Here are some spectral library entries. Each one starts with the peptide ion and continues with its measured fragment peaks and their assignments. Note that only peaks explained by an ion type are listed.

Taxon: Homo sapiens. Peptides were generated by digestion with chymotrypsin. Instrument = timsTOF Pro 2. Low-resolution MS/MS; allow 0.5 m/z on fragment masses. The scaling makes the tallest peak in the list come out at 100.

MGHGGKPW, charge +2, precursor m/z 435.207
302.18 / 85 = y2; 326.16 / 13 = b3; 341.21 / 89 = y6^2+; 369.72 / 54 = y7^2+;
383.17 / 10 = b4; 412.24 / 22 = y3-18 or a5; 430.27 / 14 = y3; 440.20 / 9 = b5;
487.29 / 28 = y4; 544.31 / 100 = y5; 545.31 / 29 = y5 isotope; 568.29 / 62 = b6;
569.29 / 11 = b6 isotope; 681.36 / 20 = y6; 738.38 / 38 = y7; 739.37 / 15 = y7 isotope
Certainty: almost certain

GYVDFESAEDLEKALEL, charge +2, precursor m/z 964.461
243.17 / 43 = y2-18; 261.18 / 24 = y2; 320.19 / 17 = b3; 374.26 / 21 = y3;
435.22 / 30 = b4; 445.30 / 12 = y4; 554.28 / 24 = a5; 564.26 / 12 = b5-18;
573.38 / 46 = y5; 574.39 / 18 = y5 isotope; 582.28 / 44 = b5; 583.28 / 11 = b5 isotope;
683.32 / 15 = a6; 702.42 / 37 = y6; 703.42 / 10 = y6 isotope; 711.31 / 63 = b6;
712.32 / 24 = b6 isotope; 770.34 / 10 = a7; 777.86 / 62 = b14^2+; 798.34 / 22 = b7;
799.34 / 10 = b7 isotope; 815.50 / 19 = y7; 834.40 / 50 = b15^2+; 851.36 / 13 = b8-18;
854.43 / 9 = y15^2+; 869.37 / 21 = b8; 870.37 / 10 = b8 isotope; 898.92 / 100 = b16^2+;
930.51 / 20 = y8; 955.46 / 28 = prec-18^2+; 998.41 / 15 = b9; 1059.54 / 25 = y9;
1130.58 / 14 = y10; 1217.60 / 26 = y11; 1218.60 / 12 = y11 isotope; 1346.63 / 9 = y12
Certainty: almost certain

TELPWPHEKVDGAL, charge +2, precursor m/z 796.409
203.14 / 25 = y2 or a2; 344.21 / 40 = b3; 441.26 / 17 = b4; 602.37 / 30 = y6;
624.84 / 100 = y11^2+; 627.33 / 19 = b5; 681.36 / 56 = y12^2+; 714.40 / 15 = y7-17;
731.38 / 45 = y7; 787.42 / 16 = prec-18^2+; 965.50 / 64 = y9; 966.51 / 46 = y9 isotope;
1248.60 / 26 = y11
Certainty: almost certain